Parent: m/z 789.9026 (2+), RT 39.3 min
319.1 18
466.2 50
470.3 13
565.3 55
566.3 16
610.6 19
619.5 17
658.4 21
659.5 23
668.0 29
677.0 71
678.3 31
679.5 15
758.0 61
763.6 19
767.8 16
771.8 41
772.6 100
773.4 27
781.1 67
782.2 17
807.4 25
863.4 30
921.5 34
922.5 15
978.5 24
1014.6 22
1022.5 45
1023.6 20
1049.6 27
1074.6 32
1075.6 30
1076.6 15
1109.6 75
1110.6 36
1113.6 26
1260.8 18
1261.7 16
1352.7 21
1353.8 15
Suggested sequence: LLDQSTNEIVM[Oxidation]TAK (confidence 0.99)
Calculated monoisotopic mass: 1577.7971 Da
Cleavages seen: 10 of 13
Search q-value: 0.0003
Observed mass: 1577.791 Da
Stretches of unproven order: T12-K14
Annotated peaks:
y3: 319.1
y4: 466.2
y5: 565.3
y6: 678.3
y7: 807.4
y8: 921.5
y9: 1022.5
y10: 1109.6
y11²⁺: 619.5
y12: 1352.7
y12²⁺: 677.0
b4: 470.3
b6: 658.4
b9: 1014.6
b10: 1113.6
b11: 1260.8
y11-H2O²⁺: 610.6
y12-H2O²⁺: 668.0
p-H2O²⁺: 781.1
y5 13C: 566.3
y6 13C: 679.5
y8 13C: 922.5
y9 13C: 1023.6
y10 13C: 1110.6
b11 13C: 1261.7
y12 13C: 1353.8

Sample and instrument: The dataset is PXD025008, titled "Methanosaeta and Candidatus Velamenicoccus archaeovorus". Sample details: run type: fraction series; organism: Methanosaeta and Candidatus Velamenicoccus archaeovorus (enrichment culture); material: cells; medium: methanogenic medium with limonene as carbon source; fraction: gel slice 10. Proteolysis was carried out with trypsin. The measurements used LTQ Orbitrap Velos as the mass spectrometer and CID for fragmentation. MS2 resolution: low (0.5 m/z tolerance).